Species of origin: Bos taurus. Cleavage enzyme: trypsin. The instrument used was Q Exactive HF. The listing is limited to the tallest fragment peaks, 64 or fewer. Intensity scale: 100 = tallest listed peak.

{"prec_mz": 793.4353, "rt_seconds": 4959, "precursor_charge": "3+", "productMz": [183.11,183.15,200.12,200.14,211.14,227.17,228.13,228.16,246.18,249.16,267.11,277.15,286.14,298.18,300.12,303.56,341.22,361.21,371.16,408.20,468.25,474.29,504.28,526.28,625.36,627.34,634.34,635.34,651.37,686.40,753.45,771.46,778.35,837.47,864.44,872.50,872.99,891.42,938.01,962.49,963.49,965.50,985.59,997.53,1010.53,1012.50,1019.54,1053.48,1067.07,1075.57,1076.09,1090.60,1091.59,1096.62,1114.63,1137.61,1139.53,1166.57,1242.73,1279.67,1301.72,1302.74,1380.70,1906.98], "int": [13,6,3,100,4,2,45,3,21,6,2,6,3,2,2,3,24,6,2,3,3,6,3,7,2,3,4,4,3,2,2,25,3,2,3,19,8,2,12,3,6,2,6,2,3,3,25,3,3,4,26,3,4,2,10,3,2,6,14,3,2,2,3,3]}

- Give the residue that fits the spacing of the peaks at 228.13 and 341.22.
  Subtraction gives 113.09, which matches the residue mass of leucine or isoleucine (L/I) (113.08).

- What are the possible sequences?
  NILYMASETIKELTPSLLDVK
Conf.: almost certain

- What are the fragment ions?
  y2 +VK 246.18, y3 +D 361.21, y4 +L 474.29, y7 +PSL 771.46, y8 +T 872.50, y9 +L 985.59, y10 +E 1114.63, y11 +K 1242.73, y17++ 938.01, y18++ +Y 1019.54, y19++ +L 1076.09, b2 +NI 228.13, b3 +L 341.22, b4 +Y 504.28, b19++ 1067.07, y7-H2O 753.45, y10-H2O 1096.62, y18-H2O++ 1010.53, a2 200.14, int IL 227.17, int LY-CO 249.16, int LY 277.15, int TPS 286.14, int LYM 408.20, int PSLLD 526.28, int PSLLDV 625.36
Probably co-isolated: VPTAHLEDVLPLAEDITTILSK, charge 3, m/z 792.44; its peaks: b3 298.18, b9 962.49, b10 1075.57, y10 1090.60